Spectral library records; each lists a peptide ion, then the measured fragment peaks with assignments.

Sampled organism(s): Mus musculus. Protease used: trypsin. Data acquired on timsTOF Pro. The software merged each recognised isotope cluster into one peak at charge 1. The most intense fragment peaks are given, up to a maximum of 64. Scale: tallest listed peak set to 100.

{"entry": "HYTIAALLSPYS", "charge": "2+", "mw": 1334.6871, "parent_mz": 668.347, "ions": [[657.33, 100, "b6"], [770.42, 84, "b7"], [366.16, 70, "y3"], [952.52, 51, "b9-H2O"], [883.51, 31, "b8"], [1336.69, 30], [348.15, 28, "y3-H2O"], [453.19, 22, "y4"], [970.53, 22, "b9"], [855.51, 21], [586.30, 20, "b5"], [1559.83, 19], [1007.52, 17], [952.51, 17], [261.12, 16], [659.35, 15, "precursor-H2O 2+"], [742.42, 14, "a7"], [515.26, 14, "b4"], [654.30, 13], [679.36, 12, "y6"], [786.41, 12], [972.51, 12], [1660.90, 11], [461.24, 11, "LSPY internal"], [1003.56, 11], [269.10, 11], [639.32, 11, "b6-H2O"], [699.39, 11], [573.26, 11], [752.40, 10, "b7-H2O"], [644.34, 10], [1189.65, 10], [320.16, 9], [494.23, 9], [330.13, 9], [233.13, 8], [404.21, 8], [569.25, 8], [834.40, 8], [1319.60, 8], [853.12, 8], [406.22, 8], [301.13, 8, "b2"], [1031.52, 8], [2119.12, 7], [369.20, 7], [798.90, 7], [725.40, 7], [603.30, 7], [728.35, 7], [866.48, 7], [902.45, 7], [744.43, 7], [839.46, 7], [899.45, 7], [761.84, 7], [817.42, 7], [508.77, 7], [827.44, 6], [443.24, 6], [473.21, 6], [1150.54, 6], [1205.58, 6], [374.19, 6]]}
Match confidence: almost certain

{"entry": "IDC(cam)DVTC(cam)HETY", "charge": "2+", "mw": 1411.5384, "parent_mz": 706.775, "ions": [[810.31, 100, "y6"], [1300.46, 91], [909.39, 82, "y7"], [549.23, 76, "y4"], [1414.69, 70], [528.18, 65], [490.16, 64], [1412.65, 64], [811.29, 53], [531.22, 50, "y4-H2O"], [1186.45, 47], [259.03, 45], [675.30, 39], [1184.45, 36, "y9"], [990.45, 34], [1024.40, 33, "y8"], [647.74, 33], [504.16, 32], [697.30, 31], [629.23, 30], [587.21, 29], [397.21, 29], [1395.52, 29], [649.80, 29], [631.79, 29], [956.00, 29], [1019.97, 28], [229.11, 28], [931.42, 28], [211.07, 28], [945.97, 28], [341.18, 28], [1130.44, 28, "b9"], [1019.46, 27], [502.19, 27], [1003.37, 27], [590.23, 27], [550.71, 27], [754.41, 26], [748.01, 26], [922.36, 26], [862.28, 26], [618.30, 25], [697.32, 25], [264.14, 25], [691.24, 25, "y5-H2O"], [853.31, 25], [770.29, 25], [276.06, 24], [496.22, 24], [978.39, 24], [888.45, 24], [853.95, 24], [501.30, 24], [892.36, 23], [589.65, 23], [465.10, 23], [952.00, 22], [611.23, 22], [1185.42, 22], [1167.42, 22], [568.19, 22], [742.27, 21], [1312.62, 20]]}
Match confidence: almost certain

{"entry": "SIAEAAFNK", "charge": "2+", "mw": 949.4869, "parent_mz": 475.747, "ions": [[750.38, 100, "y7"], [479.26, 20, "y4"], [550.29, 19, "y5"], [661.32, 17, "y6-H2O"], [343.16, 16, "AEAA internal"], [408.22, 15, "y3"], [679.34, 13, "y6"], [261.15, 11, "y2"], [298.14, 9], [699.44, 7], [373.18, 7], [392.20, 6], [586.36, 6], [481.27, 5], [326.17, 5], [605.25, 5], [353.15, 5], [750.32, 4], [838.49, 4], [244.13, 4, "y2-NH3"], [455.19, 4], [401.18, 4], [490.25, 4], [223.16, 3], [272.12, 3, "AEA internal"], [263.11, 3], [633.32, 3], [406.17, 3], [419.20, 3], [634.35, 3], [406.20, 3], [491.23, 3], [263.16, 3], [800.31, 3], [296.08, 3], [506.34, 3], [785.45, 3], [471.16, 3], [509.20, 3], [366.15, 3], [648.20, 3], [734.36, 3], [525.35, 3], [644.29, 3], [585.36, 3], [224.15, 3], [334.13, 3], [575.15, 2], [732.36, 2, "y7-H2O"], [689.33, 2], [259.07, 2], [545.32, 2], [670.31, 2], [226.12, 2], [550.13, 2], [712.50, 2], [715.35, 2], [580.30, 2], [172.67, 2], [766.36, 2], [902.41, 2], [783.35, 2], [767.39, 2], [1360.72, 2]]}
Match confidence: almost certain

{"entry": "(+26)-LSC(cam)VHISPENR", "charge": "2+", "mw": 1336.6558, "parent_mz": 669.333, "ions": [[1337.65, 100, "precursor"], [852.43, 55, "y7"], [602.29, 39, "y5"], [715.38, 29, "y6"], [1046.51, 25], [623.30, 15, "b5"], [595.30, 12, "a5"], [395.24, 11], [1319.65, 11], [951.50, 10, "y8"], [426.72, 9, "y7 2+"], [734.40, 8], [595.24, 8], [369.16, 8, "b3-H2O"], [515.25, 7, "y4"], [478.74, 6], [737.39, 6], [387.17, 6, "b3"], [606.35, 6], [574.30, 5], [1111.54, 5, "y9"], [486.24, 5, "b4"], [736.38, 5, "b6"], [397.16, 4], [512.21, 4], [613.29, 4], [1111.52, 4], [1029.49, 4], [585.26, 4, "y5-NH3"], [544.78, 4], [805.41, 4, "b7-H2O"], [535.30, 4], [835.42, 4, "y7-NH3"], [199.14, 4, "a2"], [597.28, 4], [791.45, 4], [605.28, 4, "b5-H2O"], [498.23, 3, "y4-NH3"], [875.44, 3], [671.39, 3], [458.23, 3], [227.13, 3], [209.13, 3, "b2-H2O"], [423.16, 3], [645.77, 3], [350.13, 3], [1107.06, 3], [661.81, 3], [1176.54, 3], [327.02, 3], [1198.57, 3, "y10"], [697.36, 3, "y6-H2O"], [441.16, 3], [488.23, 3], [440.72, 3], [1028.50, 3], [528.23, 3], [321.17, 3], [1035.50, 2], [1089.53, 2], [344.16, 2], [395.36, 2], [1047.54, 2], [954.42, 2]]}
Match confidence: highly likely

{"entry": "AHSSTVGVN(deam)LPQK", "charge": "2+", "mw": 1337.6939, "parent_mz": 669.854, "ions": [[1153.60, 100], [634.34, 87, "y12 2+"], [1507.65, 86], [372.22, 79, "y3"], [1056.54, 74], [600.33, 71, "y5"], [1301.53, 66], [943.50, 55], [1526.64, 54], [854.39, 52, "b9"], [1321.63, 51], [641.33, 50], [1499.64, 49], [1130.61, 47, "y11"], [1043.58, 44, "y10"], [543.20, 44], [1379.71, 43], [661.36, 43], [682.28, 42], [739.37, 39, "b8"], [930.38, 39], [699.79, 38], [565.23, 37], [771.40, 34], [754.42, 34], [735.32, 34], [466.20, 32, "b5-H2O"], [393.67, 32], [361.18, 31, "b8-H2O 2+"], [887.48, 30], [660.54, 29], [886.48, 28], [385.20, 27], [484.75, 27], [214.09, 27], [637.77, 26], [666.31, 26], [635.84, 26], [1210.58, 26], [1023.50, 25], [721.82, 25], [247.16, 25], [660.84, 24, "precursor-H2O 2+"], [733.29, 24], [1257.49, 22], [414.19, 22], [478.19, 22], [992.46, 22], [1125.57, 22], [757.42, 22], [956.54, 22, "y9"], [470.19, 21], [472.24, 21], [868.45, 21], [789.35, 21], [420.18, 20], [303.18, 20], [337.19, 20], [413.22, 20], [532.76, 20], [606.31, 20], [503.18, 20], [270.62, 19], [1097.51, 19]]}
Match confidence: almost certain